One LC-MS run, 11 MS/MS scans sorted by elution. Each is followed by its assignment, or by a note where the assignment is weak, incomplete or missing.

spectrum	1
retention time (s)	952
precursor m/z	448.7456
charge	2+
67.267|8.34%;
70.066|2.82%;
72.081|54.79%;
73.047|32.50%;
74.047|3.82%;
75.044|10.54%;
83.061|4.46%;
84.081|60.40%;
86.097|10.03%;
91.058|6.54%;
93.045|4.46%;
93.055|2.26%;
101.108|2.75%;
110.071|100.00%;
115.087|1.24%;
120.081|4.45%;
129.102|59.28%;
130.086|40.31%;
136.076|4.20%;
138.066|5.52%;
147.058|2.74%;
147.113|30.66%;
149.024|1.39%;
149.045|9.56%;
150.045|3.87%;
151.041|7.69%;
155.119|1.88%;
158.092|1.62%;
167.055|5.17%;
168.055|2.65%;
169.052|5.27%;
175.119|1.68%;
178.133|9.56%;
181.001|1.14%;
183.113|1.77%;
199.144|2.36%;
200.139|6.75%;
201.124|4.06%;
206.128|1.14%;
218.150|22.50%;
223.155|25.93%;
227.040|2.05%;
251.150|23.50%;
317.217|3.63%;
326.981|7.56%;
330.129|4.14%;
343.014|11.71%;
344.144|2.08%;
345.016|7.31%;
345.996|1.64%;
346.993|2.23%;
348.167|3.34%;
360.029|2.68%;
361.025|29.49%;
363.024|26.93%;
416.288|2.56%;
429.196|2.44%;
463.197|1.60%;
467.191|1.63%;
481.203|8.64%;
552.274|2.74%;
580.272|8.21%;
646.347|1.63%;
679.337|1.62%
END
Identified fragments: 147.113 y(1)+ +K, 218.150 y(2)+ +A, 317.217 y(3)+ +V, 416.288 y(4)+ +V, 251.150 b(2)+ +HL, 481.203 b(4)+ +DD, 580.272 b(5)+ +V, 679.337 b(6)+ +V, 129.102 y(1)-H2O+, 130.086 y(1)-NH3+, 200.139 y(2)-H2O+, 201.124 y(2)-NH3+, 348.167 b(3)-H2O+, 463.197 b(4)-H2O+, 223.155 a(2)+, 552.274 a(5)+, 199.144 int(VV), 330.129 int(DDV), 344.144 int(LDD), 429.196 int(DDVV), 72.081 immonium V, 84.081 immonium K-NH3, 86.097 immonium L/I, 101.108 immonium K, 110.071 immonium H
Match: HLDDVVAK (prob. 99%)
Modifications: none | Calculated mass: 895.4763 Da | Mass error: +0.4 ppm | Share of listed intensity explained: 67% | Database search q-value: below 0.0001 | Protein match: Aldehyde dehydrogenase (BG04_995, A0A0B6AXH8) | Organism: Priestia megaterium | Residues whose order the peaks leave open: H1-L2

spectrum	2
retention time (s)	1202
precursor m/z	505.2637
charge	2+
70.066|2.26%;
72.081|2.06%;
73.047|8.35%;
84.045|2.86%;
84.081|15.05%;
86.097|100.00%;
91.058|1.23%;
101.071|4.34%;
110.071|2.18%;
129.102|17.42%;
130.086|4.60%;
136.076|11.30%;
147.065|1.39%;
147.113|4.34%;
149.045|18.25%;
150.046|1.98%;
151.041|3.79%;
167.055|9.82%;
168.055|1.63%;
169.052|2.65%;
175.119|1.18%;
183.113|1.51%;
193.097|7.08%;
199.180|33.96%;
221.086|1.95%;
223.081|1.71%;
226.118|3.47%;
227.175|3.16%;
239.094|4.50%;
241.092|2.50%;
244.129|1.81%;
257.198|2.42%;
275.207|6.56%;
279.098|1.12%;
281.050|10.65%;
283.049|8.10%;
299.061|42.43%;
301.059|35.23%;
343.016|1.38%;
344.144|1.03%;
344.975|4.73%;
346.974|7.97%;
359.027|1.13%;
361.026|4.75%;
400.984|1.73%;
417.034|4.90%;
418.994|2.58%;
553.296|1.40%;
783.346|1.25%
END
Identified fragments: 147.113 y(1)+ +K, 275.207 y(2)+ +K, 553.296 y(4)+ +YD, 783.346 y(6)+ +DD, 227.175 b(2)+ +LL, 129.102 y(1)-H2O+, 130.086 y(1)-NH3+, 257.198 y(2)-H2O+, 199.180 a(2)+, 344.144 int(LDD), 84.081 immonium K-NH3, 86.097 immonium L/I, 136.076 immonium Y
Match: LLDDYDKK (prob. 98%)
Modifications: none | Calculated mass: 1008.5128 Da | Mass error: +0.1 ppm | Share of listed intensity explained: 48% | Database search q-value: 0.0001 | Protein match: Periplasmic binding family protein (BG04_5945, A0A0B6AHP9) | Organism: Priestia megaterium | Residues whose order the peaks leave open: Y5-D6

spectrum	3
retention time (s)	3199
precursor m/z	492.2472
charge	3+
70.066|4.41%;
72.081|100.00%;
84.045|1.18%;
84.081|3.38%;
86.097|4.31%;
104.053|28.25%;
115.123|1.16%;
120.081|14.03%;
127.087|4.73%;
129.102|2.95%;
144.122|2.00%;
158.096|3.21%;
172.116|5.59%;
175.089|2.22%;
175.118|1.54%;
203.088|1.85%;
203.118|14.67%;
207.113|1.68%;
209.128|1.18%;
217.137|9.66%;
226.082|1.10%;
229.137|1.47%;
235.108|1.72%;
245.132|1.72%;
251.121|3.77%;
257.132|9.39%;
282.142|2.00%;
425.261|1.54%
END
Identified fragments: 175.118 y(1)+ +R, 425.261 y(3)+ +HI, 251.121 a(2)+, 70.066 immonium P, 72.081 immonium V, 84.045 immonium E-H2O, 86.097 immonium L/I, 104.053 immonium M, 120.081 immonium F
Match: FMNEPGQFVHIR (prob. 60%)

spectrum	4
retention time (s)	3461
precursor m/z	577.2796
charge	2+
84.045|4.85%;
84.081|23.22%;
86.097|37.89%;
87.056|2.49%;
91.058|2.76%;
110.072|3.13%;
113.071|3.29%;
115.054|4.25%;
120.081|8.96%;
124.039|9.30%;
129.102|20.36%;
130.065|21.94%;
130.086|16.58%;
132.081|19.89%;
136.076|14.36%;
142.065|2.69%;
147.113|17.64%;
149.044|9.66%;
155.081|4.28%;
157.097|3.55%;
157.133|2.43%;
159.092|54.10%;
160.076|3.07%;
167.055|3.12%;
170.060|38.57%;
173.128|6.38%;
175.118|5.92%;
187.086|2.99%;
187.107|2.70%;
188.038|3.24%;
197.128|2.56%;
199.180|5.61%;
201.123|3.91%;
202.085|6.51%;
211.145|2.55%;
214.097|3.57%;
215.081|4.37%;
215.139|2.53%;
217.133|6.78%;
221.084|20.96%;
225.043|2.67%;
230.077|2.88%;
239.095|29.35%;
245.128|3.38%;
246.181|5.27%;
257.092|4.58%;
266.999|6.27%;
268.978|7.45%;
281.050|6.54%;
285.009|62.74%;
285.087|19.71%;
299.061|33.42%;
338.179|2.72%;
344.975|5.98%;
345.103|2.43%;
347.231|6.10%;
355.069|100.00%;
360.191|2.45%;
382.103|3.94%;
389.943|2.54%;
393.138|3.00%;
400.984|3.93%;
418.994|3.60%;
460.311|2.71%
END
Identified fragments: 147.113 y(1)+ +K, 246.181 y(2)+ +V, 347.231 y(3)+ +T, 460.311 y(4)+ +L, 129.102 y(1)-H2O+, 130.086 y(1)-NH3+, 345.103 int(DND), 393.138 int(NDY), 84.081 immonium K-NH3, 86.097 immonium L/I, 87.056 immonium N, 136.076 immonium Y, 159.092 immonium W
Match: WDNDYLTVK (prob. 99%)
Modifications: none | Calculated mass: 1152.5451 Da | Mass error: -0.4 ppm | Share of listed intensity explained: 28% | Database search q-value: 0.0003 | Protein match: Oxidoreductase (BG04_5160, A0A0B6APE4) | Organism: Priestia megaterium | Residues whose order the peaks leave open: W1-Y5

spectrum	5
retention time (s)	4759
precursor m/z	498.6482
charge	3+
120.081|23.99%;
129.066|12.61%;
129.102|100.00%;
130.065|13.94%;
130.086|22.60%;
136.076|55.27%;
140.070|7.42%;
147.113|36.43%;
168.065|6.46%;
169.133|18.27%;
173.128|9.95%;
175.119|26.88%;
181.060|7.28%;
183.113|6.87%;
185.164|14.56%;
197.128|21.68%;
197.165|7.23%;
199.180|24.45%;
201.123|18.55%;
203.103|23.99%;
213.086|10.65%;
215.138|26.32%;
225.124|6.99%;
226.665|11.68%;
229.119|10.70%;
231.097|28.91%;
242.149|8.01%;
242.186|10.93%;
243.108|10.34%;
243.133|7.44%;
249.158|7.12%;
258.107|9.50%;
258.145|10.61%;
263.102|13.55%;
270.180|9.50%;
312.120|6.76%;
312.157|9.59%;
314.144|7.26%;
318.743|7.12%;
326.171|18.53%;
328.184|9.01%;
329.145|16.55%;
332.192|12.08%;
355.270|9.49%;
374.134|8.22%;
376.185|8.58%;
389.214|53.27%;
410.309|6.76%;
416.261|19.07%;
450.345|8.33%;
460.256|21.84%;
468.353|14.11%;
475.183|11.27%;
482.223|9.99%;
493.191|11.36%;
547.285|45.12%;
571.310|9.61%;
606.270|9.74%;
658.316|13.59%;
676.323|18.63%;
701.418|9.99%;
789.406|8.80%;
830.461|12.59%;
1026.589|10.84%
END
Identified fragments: 147.113 y(1)+ +K, 701.418 y(6)+, 830.461 y(7)+ +E, 1026.589 y(9)+ +PV, 355.270 b(3)+ +LLK, 468.353 b(4)+ +L, 129.102 y(1)-H2O+, 130.086 y(1)-NH3+, 242.186 y(2)-H2O+, 571.310 y(5)-NH3+, 169.133 b(3)-H2O++, 450.345 b(4)-H2O+, 199.180 a(2)+
Match: LLKLPVEIQEAIK (prob. 90%)
Modifications: none | Calculated mass: 1492.9229 Da | Mass error: -0.1 ppm | Share of listed intensity explained: 27% | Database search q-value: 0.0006 | Protein match: Nucleoid occlusion protein (noc, A0A0B6AS80) | Organism: Priestia megaterium | Residues whose order the peaks leave open: L1-K3, P5-V6, I8-I12
Likely co-fragmented peptide: TEFDLVLESAGGQK (3+), giving 231.097 b(2)+, 332.192 y(3)+, 389.214 y(4)+, 493.191 b(4)+, 547.285 y(6)+, 676.323 y(7)+, 789.406 y(8)+

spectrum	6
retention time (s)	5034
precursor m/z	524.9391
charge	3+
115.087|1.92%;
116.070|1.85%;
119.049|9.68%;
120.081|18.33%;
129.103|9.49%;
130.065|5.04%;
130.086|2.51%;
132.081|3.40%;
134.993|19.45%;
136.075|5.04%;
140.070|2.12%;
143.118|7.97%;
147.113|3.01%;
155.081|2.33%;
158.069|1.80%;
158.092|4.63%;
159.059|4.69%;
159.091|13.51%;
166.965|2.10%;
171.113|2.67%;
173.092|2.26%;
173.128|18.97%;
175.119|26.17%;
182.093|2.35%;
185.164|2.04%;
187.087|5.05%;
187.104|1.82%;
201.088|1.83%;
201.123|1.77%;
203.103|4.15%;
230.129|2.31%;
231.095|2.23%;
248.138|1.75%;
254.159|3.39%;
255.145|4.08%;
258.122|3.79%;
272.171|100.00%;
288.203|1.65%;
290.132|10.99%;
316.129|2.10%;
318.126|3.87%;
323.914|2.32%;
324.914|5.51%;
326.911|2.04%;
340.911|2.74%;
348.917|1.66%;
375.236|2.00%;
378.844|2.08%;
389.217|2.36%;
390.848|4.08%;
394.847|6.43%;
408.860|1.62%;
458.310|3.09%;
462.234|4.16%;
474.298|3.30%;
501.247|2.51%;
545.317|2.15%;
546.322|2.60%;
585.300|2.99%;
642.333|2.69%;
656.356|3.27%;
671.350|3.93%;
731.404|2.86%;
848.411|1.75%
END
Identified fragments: 175.119 y(1)+ +R, 272.171 y(2)+ +P, 501.247 y(4)+ +ND, 671.350 y(6)+ +GI, 389.217 b(3)+ +QFI, 158.092 y(1)-NH3+, 254.159 y(2)-H2O+, 255.145 y(2)-NH3+, 258.122 b(2)-H2O+, 585.300 b(5)-H2O+, 248.138 a(2)+, 143.118 int(GL-CO), 171.113 int(GL), 120.081 immonium F
Match: QFIVDGLEGINDPR (prob. 90%)
Modifications: none | Calculated mass: 1571.7944 Da | Mass error: +0.7 ppm | Share of listed intensity explained: 47% | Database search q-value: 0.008 | Protein match: Cell division protein FtsA (ftsA, A0A0B6AA32) | Organism: Priestia megaterium | Residues whose order the peaks leave open: Q1-I3, V4-E8, G9-I10, N11-D12

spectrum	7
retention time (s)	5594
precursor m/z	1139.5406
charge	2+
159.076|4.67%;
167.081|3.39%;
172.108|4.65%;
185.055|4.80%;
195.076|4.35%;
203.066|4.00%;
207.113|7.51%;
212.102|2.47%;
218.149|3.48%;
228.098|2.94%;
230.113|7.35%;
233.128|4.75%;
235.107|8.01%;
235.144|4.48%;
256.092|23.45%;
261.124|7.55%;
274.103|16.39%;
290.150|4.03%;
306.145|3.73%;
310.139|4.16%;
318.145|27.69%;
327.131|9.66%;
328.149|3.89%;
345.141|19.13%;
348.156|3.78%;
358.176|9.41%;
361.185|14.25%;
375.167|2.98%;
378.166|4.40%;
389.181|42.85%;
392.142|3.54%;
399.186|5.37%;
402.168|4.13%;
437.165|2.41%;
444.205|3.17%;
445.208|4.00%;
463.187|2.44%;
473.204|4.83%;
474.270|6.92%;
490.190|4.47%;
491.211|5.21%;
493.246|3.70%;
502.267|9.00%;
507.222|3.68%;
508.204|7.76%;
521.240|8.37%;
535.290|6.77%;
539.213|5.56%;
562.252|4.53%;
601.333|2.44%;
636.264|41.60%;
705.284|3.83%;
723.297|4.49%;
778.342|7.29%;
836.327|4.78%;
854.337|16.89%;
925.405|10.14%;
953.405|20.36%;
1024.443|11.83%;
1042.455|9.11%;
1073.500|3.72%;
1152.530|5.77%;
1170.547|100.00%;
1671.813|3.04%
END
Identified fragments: 218.149 y(2)+ +AK, 535.290 y(5)+ +SMV, 1073.500 y(9)+, 1170.547 y(10)+ +P, 1671.813 y(15)+, 444.205 b(5)+, 1152.530 y(10)-H2O+, 212.102 int(SAA-H2O), 230.113 int(SAA), 256.092 int(DSA-H2O), 274.103 int(DSA), 306.145 int(AAY), 318.145 int(YPG), 345.141 int(DSAA), 358.176 int(PPY), 389.181 int(AYPG), 502.267 int(PGYAI), 521.240 int(PPYY), 539.213 int(PYYD), 636.264 int(PPYYD), 723.297 int(PPYYDS)
Match: VDSAAYPGYAIPPYYDSMVAK (prob. 90%)
Modifications: none | Calculated mass: 2277.0664 Da | Mass error: +0.1 ppm | Share of listed intensity explained: 57% | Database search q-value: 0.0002 | Residues whose order the peaks leave open: V1-A5, P7-I11, P13-D16, S17-V19, A20-K21

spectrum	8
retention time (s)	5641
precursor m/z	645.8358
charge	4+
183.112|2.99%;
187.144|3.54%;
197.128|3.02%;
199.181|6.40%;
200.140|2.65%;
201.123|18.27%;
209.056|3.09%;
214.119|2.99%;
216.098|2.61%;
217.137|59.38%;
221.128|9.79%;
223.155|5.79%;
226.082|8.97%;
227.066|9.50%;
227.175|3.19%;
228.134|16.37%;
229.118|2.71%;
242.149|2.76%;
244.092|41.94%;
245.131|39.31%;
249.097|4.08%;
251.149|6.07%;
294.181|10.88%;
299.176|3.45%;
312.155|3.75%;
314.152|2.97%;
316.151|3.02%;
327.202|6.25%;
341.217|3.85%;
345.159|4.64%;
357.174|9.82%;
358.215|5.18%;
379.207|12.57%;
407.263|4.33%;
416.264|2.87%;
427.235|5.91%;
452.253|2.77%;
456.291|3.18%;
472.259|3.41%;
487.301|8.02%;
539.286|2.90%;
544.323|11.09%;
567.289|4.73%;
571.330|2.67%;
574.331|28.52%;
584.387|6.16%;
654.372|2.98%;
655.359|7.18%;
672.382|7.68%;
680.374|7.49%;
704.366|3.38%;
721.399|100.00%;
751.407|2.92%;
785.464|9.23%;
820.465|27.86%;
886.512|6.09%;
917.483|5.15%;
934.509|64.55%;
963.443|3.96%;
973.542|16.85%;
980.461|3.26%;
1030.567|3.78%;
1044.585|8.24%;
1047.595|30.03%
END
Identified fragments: 294.181 y(2)+ +FK, 407.263 y(3)+ +I, 544.323 y(4)+ +H, 672.382 y(5)+ +Q, 785.464 y(6)+ +I, 886.512 y(7)+ +T, 973.542 y(8)+ +S, 1044.585 y(9)+ +A, 201.123 b(2)+ +SL, 316.151 b(3)+ +D, 655.359 y(5)-NH3+, 183.112 b(2)-H2O+, 539.286 b(5)-H2O+
Match: SLDQILANHNGPFEASTIQHIFK (prob. 99%)
Modifications: none | Calculated mass: 2579.3132 Da | Mass error: +0.3 ppm | Share of listed intensity explained: 15% | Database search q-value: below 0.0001 | Protein match: 3-phosphoshikimate 1-carboxyvinyltransferase AroA (aroA, A0A0B6ABP6) | Organism: Priestia megaterium | Residues whose order the peaks leave open: S1-L2, Q4-E14, F22-K23
Likely co-fragmented peptide: MLINVFSAQLR (2+), giving 245.131 b(2)+, 358.215 b(3)+, 416.264 y(3)+, 472.259 b(4)+, 487.301 y(4)+, 571.330 b(5)+, 574.331 y(5)+, 721.399 y(6)+, 820.465 y(7)+, 934.509 y(8)+, 1047.595 y(9)+

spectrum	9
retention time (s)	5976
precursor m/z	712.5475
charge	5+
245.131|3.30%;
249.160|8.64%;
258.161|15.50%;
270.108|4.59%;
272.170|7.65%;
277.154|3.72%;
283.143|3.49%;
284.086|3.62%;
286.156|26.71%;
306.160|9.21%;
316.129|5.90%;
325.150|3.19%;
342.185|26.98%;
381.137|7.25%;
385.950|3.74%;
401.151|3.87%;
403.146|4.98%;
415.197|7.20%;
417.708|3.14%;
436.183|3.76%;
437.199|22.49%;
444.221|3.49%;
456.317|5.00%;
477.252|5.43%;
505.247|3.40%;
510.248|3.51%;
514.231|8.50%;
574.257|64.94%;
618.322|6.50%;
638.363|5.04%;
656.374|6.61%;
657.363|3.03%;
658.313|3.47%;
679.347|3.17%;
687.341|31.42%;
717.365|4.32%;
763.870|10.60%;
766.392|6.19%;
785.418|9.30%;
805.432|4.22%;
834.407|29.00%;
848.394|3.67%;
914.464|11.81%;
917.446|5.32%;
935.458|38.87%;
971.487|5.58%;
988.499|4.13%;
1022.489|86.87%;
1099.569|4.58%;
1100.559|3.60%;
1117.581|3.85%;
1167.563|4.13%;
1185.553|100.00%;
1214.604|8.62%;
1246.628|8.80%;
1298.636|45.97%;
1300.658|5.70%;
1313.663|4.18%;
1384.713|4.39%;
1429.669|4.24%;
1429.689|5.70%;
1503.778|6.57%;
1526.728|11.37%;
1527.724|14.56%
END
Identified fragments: 306.160 y(2)+ +MR, 437.199 y(3)+ +M, 574.257 y(4)+ +H, 687.341 y(5)+ +I, 834.407 y(6)+ +F, 417.708 y(6)++, 935.458 y(7)+ +T, 1022.489 y(8)+ +S, 1185.553 y(9)+ +Y, 1298.636 y(10)+ +L, 1429.669 y(11)+ +M, 1526.728 y(12)+ +P, 763.870 y(12)++, 286.156 b(2)+ +VW, 415.197 b(3)+ +E, 656.374 b(5)+ +KL, 785.418 b(6)+ +E, 914.464 b(7)+ +E, 971.487 b(8)+ +G, 1099.569 b(9)+ +K, 1214.604 b(10)+ +D, 1313.663 b(11)+ +V, 1384.713 b(12)+ +A, 766.392 b(13)++ +F, 917.446 y(7)-H2O+, 638.363 b(5)-H2O+, 258.161 a(2)+, 245.131 int(ML), 249.160 int(LY-CO), 270.108 int(GDP), 277.154 int(LY), 316.129 int(WE), 342.185 int(PML), 401.151 int(GDPM), 403.146 int(TEGD), 444.221 int(WEK), 505.247 int(PMLY), 1527.724 y(12)+ isotope
Match: VWEKLEEGKDVAFVTEGDPMLYSTFIHMMR (prob. 99%)
Modifications: none | Calculated mass: 3557.7033 Da | Mass error: -0.6 ppm | Share of listed intensity explained: 84% | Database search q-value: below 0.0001 | Protein match: Precorrin-2 C(20)-methyltransferase (cobI, A0A0B6ALY4) | Organism: Priestia megaterium | Residues whose order the peaks leave open: V1-W2, K4-L5, V14-D18, M29-R30

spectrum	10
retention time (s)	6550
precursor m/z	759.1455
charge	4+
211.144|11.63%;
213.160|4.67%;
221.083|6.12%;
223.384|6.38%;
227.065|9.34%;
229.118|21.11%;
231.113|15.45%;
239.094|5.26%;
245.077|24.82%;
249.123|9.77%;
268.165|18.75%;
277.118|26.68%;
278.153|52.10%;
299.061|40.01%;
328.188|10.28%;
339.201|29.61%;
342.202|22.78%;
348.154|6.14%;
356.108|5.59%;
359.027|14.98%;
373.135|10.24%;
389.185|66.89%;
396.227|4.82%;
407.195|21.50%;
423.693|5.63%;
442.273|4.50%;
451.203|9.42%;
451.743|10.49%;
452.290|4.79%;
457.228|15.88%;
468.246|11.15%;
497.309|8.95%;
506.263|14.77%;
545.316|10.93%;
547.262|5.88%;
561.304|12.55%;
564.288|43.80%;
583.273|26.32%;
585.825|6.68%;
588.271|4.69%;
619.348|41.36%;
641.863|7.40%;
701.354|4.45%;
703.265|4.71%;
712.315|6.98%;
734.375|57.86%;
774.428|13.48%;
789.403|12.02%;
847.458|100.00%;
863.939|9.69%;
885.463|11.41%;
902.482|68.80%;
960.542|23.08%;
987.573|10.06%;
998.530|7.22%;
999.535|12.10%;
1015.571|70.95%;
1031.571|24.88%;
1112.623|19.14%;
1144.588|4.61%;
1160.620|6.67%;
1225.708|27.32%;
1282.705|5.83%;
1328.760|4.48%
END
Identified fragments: 278.153 y(2)+ +MK, 407.195 y(3)+ +E, 506.263 y(4)+ +V, 619.348 y(5)+ +L, 734.375 y(6)+ +D, 847.458 y(7)+ +I, 960.542 y(8)+ +I, 1031.571 y(9)+ +A, 1160.620 y(10)+ +E, 564.288 b(6)+, 774.428 b(8)+ +PI, 902.482 b(9)+ +Q, 451.743 b(9)++, 1015.571 b(10)+ +L, 1112.623 b(11)+ +P, 1225.708 b(12)+ +I, 641.863 b(13)++ +G, 863.939 b(17)++, 389.185 y(3)-H2O+, 547.262 b(6)-NH3+, 885.463 b(9)-NH3+, 987.573 a(10)+, 211.144 int(PI), 213.160 int(LV), 227.065 int(ED-H2O), 229.118 int(ID), 245.077 int(ED), 249.123 int(EF-CO), 268.165 int(PIG), 277.118 int(EF), 328.188 int(DLV), 339.201 int(PIQ), 342.202 int(IID), 348.154 int(FEA), 373.135 int(GAED), 457.228 int(DLVE), 468.246 int(PIGAE), 583.273 int(PIGAED)
Match: LGANAHPIQLPIGAEDEFEAIIDLVEMK (prob. 99%)
Modifications: none | Calculated mass: 3032.5529 Da | Mass error: +0.0 ppm | Share of listed intensity explained: 81% | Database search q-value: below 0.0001 | Protein match: Elongation factor G (fusA, A0A0B6ALB8) | Organism: Priestia megaterium | Residues whose order the peaks leave open: L1-H6, P7-I8, A14-E17, M27-K28

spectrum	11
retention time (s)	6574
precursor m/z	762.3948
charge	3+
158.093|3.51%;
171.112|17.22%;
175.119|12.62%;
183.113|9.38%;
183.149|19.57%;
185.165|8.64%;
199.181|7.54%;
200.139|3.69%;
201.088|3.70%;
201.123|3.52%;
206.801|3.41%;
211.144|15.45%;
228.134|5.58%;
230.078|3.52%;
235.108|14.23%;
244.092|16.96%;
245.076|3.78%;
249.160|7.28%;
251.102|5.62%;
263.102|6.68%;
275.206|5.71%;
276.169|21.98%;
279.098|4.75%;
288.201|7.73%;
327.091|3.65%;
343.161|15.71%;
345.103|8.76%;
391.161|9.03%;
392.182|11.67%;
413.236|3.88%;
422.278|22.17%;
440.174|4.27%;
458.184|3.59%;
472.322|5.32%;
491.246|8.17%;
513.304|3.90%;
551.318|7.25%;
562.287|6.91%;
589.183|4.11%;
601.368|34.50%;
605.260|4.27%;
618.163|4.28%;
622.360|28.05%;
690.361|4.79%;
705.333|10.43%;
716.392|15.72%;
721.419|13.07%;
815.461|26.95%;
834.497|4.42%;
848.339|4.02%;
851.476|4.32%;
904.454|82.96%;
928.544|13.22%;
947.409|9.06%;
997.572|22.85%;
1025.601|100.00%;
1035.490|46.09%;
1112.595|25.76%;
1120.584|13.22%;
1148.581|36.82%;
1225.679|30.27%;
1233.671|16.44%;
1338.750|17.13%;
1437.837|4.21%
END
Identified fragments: 275.206 y(2)+ +KK, 422.278 y(3)+ +F, 551.318 y(4)+ +E, 622.360 y(5)+ +A, 721.419 y(6)+ +V, 834.497 y(7)+ +L, 997.572 y(8)+ +Y, 1112.595 y(9)+ +D, 1225.679 y(10)+ +I, 1338.750 y(11)+ +I, 1437.837 y(12)+ +V, 171.112 b(2)+ +LG, 228.134 b(3)+ +G, 343.161 b(4)+ +D, 458.184 b(5)+ +D, 605.260 b(6)+ +F, 848.339 b(8)+ +DQ, 947.409 b(9)+ +V, 440.174 b(5)-H2O+, 200.139 a(3)+, 230.078 int(GGD), 345.103 int(GGDD), 391.161 int(FDQ), 392.182 int(IDY), 413.236 int(LVAE), 491.246 int(DYLV)
Match: LGGDDFDQVIIDYLVAEFKK (prob. 99%)
Modifications: none | Calculated mass: 2284.1627 Da | Mass error: -0.1 ppm | Share of listed intensity explained: 32% | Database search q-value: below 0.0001 | Protein match: Chaperone protein DnaK (dnaK, P05646) | Organism: Priestia megaterium | Residues whose order the peaks leave open: L1-G2, D7-Q8
Likely co-fragmented peptide: RFSIEGVDMLIPLVDELIAR (3+), giving 175.119 y(1)+, 472.322 y(4)+, 601.368 y(5)+, 716.392 y(6)+, 815.461 y(7)+, 904.454 b(8)+, 928.544 y(8)+, 1025.601 y(9)+, 1035.490 b(9)+, 1148.581 b(10)+

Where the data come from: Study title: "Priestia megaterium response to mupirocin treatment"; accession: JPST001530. Sample origin: Priestia megaterium NBRC 15308 = ATCC 14581. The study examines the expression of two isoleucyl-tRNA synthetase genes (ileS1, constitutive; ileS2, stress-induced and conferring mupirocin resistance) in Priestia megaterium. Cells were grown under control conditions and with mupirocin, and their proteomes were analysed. Sample conditions: strain: NBRC 15308 (ATCC 14581). Digestion: trypsin. Recorded on Q Exactive.